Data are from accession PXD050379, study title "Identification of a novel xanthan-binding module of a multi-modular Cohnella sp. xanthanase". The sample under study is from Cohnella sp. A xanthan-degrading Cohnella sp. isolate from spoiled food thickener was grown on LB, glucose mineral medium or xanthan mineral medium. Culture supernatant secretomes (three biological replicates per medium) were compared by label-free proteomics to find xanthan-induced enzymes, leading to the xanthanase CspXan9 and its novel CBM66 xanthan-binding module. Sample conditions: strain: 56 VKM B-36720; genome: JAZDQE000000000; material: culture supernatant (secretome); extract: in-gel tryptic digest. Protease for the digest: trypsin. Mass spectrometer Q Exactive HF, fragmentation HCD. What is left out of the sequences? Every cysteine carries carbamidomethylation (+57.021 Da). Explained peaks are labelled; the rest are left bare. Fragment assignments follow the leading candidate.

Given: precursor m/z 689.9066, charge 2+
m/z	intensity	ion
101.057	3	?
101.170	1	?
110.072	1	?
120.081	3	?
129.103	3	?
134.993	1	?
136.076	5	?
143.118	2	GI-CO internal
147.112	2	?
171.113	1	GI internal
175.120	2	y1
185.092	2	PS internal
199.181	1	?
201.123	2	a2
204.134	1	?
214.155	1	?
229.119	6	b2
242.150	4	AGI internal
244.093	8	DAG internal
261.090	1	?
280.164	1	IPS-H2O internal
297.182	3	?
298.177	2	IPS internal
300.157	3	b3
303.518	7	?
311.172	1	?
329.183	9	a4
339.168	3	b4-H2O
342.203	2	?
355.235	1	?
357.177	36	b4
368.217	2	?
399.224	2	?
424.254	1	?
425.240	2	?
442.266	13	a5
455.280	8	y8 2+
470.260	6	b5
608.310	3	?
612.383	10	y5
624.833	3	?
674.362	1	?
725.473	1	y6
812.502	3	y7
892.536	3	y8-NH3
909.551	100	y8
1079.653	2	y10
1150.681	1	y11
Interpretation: IDAGIPSLPLNLR - 0.99
PTMs: none; Chemical formula: C62H107N17O18; Calculated monoisotopic mass: 1377.7980 Da; Explained intensity: 82%; Backbone bonds with an ion: 8 of 12; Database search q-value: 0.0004; Protein: Glutamine synthetase (glnA, A0ABT6TFL8); Position in protein: 379-391; Stretches of unproven order: I1-D2, P9-L12